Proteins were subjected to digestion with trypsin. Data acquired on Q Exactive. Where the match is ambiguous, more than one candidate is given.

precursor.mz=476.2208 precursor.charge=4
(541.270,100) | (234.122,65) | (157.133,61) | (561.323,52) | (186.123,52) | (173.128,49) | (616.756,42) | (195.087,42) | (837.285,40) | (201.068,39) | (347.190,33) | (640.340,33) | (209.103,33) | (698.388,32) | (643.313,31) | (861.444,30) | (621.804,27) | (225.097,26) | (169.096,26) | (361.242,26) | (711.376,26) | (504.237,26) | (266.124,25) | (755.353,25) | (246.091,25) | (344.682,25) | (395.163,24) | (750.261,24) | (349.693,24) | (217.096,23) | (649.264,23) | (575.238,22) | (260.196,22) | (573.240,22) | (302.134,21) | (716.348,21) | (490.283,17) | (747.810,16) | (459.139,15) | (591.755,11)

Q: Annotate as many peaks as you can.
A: y(2) +IK 260.196, y(3) +T 361.242, y(4) +E 490.283, y(5) +A 561.323, y(6) +H 698.388, y(6)++ 349.693, y(7) +Y 861.444, y(11)++ 643.313, y(13)++ +SH 755.353, b(2) +MN 246.091, int. AET 302.134

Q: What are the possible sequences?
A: MNFSHGTHEYHAETIK
Confidence: very strong
Next best: none

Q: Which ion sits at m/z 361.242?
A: m/z 361.242 is y(3): the last 3 residues (TIK), charge 1+.

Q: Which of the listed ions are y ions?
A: y2, y3, y4, y5, y6, y7, y11 and y13.

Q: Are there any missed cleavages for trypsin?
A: No.